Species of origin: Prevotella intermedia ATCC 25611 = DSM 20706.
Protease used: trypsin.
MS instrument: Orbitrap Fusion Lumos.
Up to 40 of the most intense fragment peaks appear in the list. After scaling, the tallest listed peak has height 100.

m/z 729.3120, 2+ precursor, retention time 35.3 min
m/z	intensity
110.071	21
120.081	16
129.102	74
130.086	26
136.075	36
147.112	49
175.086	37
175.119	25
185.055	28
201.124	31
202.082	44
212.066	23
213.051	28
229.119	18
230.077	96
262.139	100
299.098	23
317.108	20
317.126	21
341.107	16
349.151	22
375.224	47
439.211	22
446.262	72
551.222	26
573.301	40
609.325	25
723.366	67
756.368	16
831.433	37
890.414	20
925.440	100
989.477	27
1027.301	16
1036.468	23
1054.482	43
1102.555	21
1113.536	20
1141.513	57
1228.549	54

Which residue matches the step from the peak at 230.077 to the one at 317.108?
They sit 87.031 apart, and that matches serine (S) (residue mass 87.032).

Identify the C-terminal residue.
Residue: lysine (K).

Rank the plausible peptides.
DNSSEW[+15.9949]NYALDK
Conf.: probable

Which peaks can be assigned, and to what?
129.102 y1-H2O | 130.086 y1-NH3 | 136.075 Y immonium | 147.112 y1 | 201.124 internal LD-CO | 202.082 a2 | 212.066 b2-H2O | 213.051 b2-NH3 | 229.119 internal LD | 230.077 b2 | 262.139 y2 | 299.098 b3-H2O | 317.108 b3 | 317.126 internal W[+15.9949]N | 349.151 internal NYA | 375.224 y3 | 446.262 y4 | 551.222 internal W[+15.9949]NYA | 609.325 y5 | 723.366 y6 | 925.440 y7 | 1036.468 y8-H2O | 1054.482 y8 | 1141.513 y9 | 1228.549 y10

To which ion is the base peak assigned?
At m/z 262.139: y2, corresponding to the last 2 residues (DK), charge 1+.

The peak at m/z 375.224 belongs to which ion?
m/z 375.224 is labelled y3, which refers to the last 3 residues (LDK), charge 1+.